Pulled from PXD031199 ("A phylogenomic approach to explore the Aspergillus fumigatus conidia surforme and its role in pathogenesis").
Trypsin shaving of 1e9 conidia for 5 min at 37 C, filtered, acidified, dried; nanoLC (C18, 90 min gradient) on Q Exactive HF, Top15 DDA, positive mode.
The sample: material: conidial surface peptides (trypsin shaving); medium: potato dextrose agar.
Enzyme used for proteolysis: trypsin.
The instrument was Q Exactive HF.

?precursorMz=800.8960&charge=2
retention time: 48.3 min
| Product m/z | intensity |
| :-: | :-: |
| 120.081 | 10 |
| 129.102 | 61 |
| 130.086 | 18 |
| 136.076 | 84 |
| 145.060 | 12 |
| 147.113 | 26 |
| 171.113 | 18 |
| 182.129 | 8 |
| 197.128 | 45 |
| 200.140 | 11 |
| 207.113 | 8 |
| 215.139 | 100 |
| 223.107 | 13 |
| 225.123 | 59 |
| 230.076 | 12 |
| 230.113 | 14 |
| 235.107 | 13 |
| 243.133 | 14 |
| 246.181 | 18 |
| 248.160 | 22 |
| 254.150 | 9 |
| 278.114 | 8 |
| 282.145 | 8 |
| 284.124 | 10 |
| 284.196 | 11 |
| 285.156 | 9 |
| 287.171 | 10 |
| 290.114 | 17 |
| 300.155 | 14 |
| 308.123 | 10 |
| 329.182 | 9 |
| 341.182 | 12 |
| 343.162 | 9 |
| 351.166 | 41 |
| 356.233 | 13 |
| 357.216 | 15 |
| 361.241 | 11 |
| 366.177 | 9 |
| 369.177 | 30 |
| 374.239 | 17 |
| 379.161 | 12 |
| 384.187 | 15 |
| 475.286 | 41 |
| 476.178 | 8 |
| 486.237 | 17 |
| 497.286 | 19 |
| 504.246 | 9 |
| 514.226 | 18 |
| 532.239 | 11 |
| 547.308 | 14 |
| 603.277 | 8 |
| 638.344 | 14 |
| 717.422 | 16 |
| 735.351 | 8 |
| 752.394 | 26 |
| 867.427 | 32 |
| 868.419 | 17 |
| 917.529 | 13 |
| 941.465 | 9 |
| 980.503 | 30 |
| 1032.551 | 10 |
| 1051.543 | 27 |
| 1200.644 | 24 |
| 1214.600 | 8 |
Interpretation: ELGSYALDNYTQVK
Posterior probability: 99%
PTMs: none | Formula: C71H109N17O25 | Calculated mass: 1599.7781 Da | Error: -0.4 ppm | Share of listed intensity explained: 65% | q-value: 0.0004 | Order not fixed by the main ion series: E1-L2
Explained peaks: 129.10 (y1-18), 130.09 (y1-17), 136.08 (imm. Y), 145.06 (internal GS), 147.11 (y1), 171.11 (internal LG), 207.11 (internal YA-28), 215.14 (a2), 225.12 (b2-18), 230.08 (internal DN), 230.11 (internal TQ), 235.11 (internal YA), 243.13 (b2), 246.18 (y2), 278.11 (internal NY), 282.15 (b3-18), 290.11 (internal GSY-18), 300.16 (b3), 308.12 (internal GSY), 329.18 (internal TQV), 343.16 (internal LDN), 357.22 (y3-17), 369.18 (b4-18), 374.24 (y3), 379.16 (internal NYT), 475.29 (y4), 532.24 (b5-18), 603.28 (b6-18), 638.34 (y5), 752.39 (y6), 867.43 (y7), 980.50 (y8), 1051.54 (y9), 1214.60 (y10)
Probable second peptide in the scan: KASNPADSLGLGELTK (2+, m/z 800.93): 200.14 (b2), 248.16 (y2), 287.17 (b3), 361.24 (y3), 547.31 (y5), 917.53 (y9), 941.47 (b10), 1032.55 (y10), 1200.64 (y12)